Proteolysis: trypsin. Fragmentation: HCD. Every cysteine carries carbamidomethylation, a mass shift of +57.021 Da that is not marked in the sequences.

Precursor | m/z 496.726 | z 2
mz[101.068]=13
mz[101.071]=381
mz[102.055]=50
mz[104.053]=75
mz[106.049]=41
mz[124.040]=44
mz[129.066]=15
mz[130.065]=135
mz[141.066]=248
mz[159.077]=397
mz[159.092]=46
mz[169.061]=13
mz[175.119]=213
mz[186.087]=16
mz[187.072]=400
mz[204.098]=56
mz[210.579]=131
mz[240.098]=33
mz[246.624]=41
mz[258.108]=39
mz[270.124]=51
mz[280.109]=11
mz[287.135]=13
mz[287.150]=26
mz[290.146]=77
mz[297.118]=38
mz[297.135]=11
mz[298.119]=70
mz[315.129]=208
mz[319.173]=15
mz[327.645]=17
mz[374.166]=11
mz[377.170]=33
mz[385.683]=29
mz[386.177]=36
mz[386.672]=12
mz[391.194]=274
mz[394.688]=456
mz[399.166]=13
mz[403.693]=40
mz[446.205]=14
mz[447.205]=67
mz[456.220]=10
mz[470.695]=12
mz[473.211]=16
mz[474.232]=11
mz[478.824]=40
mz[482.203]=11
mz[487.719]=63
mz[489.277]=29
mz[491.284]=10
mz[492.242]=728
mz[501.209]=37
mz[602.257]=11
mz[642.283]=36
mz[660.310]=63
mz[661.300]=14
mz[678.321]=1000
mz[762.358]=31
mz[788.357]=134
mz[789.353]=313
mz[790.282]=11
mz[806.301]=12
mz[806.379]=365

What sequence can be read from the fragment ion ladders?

Precursor m/z 496.726, charge 2+, neutral mass 991.437 Da.

y series (read from the C-terminus; start 19.018, water plus a proton):
y1 175.119: +156.101 = R
y2 290.146: +115.027 = D
y3 391.194: +101.048 = T
y4 492.242: +101.048 = T
y5 678.321: +186.079 = W
y6 806.379: +128.058 = Q
From: last y ion; to: whole peptide (MH+); difference: 186.07 = perhaps W, or A + D, or E + G (order unknown)

Stepping through the b ions from the N-terminus, beginning from a proton (1.007):
b ion 187.072: +186.065 = perhaps W, or A + D, or E + G (order unknown)
b ion 315.129: +128.057 = Q
b ion 501.209: +186.080 = W
b ion 602.257: +101.048 = T
Delta (MH+ - H2O - last b): 372.18 = perhaps W + W

What the steps support is <gap 186.065>QWTTDR; they leave the rest open.

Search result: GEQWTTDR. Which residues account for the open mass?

186.065: GE, 186.064 by calculation
Peptide mass: 991.436 Da (calculated).

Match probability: 0.99
Fragment annotation:
101.071 Imm-Q
102.055 Imm-E
159.077 a2+
159.092 Imm-W
169.061 b2-H2O+
175.119 y1+
187.072 b2+
240.098 int(EQ-H2O)
246.624 y4++
258.108 int(EQ)
287.135 a3+
290.146 y2+
297.118 b3-H2O+
315.129 b3+
374.166 y3-NH3+
391.194 y3+
394.688 y6-H2O++
403.693 y6++
474.232 y4-H2O+
487.719 p-H2O++
492.242 y4+
501.209 b4+
602.257 b5+
660.310 y5-H2O+
661.300 y5-NH3+
678.321 y5+
789.353 y6-NH3+
806.379 y6+